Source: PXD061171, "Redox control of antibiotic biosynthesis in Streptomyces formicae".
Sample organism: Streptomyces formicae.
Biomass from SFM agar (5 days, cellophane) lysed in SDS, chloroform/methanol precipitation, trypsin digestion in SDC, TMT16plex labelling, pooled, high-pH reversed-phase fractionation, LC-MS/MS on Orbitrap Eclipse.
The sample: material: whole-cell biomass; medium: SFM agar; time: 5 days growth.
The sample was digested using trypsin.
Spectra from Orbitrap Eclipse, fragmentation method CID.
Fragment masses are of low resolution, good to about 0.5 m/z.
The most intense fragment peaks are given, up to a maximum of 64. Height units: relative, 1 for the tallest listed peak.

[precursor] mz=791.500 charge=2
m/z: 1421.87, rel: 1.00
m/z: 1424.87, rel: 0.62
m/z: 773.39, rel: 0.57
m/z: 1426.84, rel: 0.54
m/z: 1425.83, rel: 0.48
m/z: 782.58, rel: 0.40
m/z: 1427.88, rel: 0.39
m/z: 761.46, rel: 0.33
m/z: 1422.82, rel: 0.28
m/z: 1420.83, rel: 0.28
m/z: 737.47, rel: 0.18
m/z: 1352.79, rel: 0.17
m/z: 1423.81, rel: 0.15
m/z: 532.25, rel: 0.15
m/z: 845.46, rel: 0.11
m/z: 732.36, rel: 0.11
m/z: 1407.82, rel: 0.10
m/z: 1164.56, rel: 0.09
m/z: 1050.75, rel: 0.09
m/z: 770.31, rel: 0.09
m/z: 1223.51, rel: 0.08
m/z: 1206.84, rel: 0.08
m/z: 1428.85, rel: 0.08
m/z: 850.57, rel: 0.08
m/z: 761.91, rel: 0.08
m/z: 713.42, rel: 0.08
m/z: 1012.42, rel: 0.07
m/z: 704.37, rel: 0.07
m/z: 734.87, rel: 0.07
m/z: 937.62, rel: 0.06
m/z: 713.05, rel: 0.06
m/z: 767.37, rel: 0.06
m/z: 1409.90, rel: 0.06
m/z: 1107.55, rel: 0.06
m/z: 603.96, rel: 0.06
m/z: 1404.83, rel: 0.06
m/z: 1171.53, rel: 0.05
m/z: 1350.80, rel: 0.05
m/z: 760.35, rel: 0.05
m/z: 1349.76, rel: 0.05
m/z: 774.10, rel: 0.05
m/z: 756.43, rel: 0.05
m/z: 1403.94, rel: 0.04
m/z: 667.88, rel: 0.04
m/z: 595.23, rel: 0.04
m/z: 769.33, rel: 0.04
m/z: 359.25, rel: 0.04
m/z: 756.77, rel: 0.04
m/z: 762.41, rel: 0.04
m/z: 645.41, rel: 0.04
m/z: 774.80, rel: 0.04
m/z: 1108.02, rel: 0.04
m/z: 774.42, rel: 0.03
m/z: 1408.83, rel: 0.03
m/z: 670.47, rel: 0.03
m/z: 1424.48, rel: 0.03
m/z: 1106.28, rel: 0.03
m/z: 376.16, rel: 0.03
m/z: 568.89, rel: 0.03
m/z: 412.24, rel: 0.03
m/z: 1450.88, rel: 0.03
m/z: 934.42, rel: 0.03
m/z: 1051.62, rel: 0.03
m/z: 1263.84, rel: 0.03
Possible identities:
1) (tmtpro)-K(tmtpro)ISIGVGSGR | firm
Modifications: a TMTpro tag on the N-terminus and a TMTpro tag on K1 | Chemical formula: C57[13C]14H126N16[15N]4O19 | Explained intensity: 19% | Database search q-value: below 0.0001 | Source protein: Putative heat shock protein (KY5_7554, A0A291QLZ7) | Residues: 129-138 | Species: Streptomyces formicae | Observed mass: 1580.985 Da
Annotation: 782.58 [prec-H2O++] | 737.47 [b1] | 532.25 [y6] | 845.46 [y9] | 732.36 [y8] | 1407.82 [b9] | 1050.75 [b4] | 1206.84 [b6] | 850.57 [b2] | 937.62 [b3] | 1350.80 [b8] | 645.41 [y7] | 1408.83 [b9 isotope] | 376.16 [y4] | 1051.62 [b4 isotope] | 1263.84 [b7]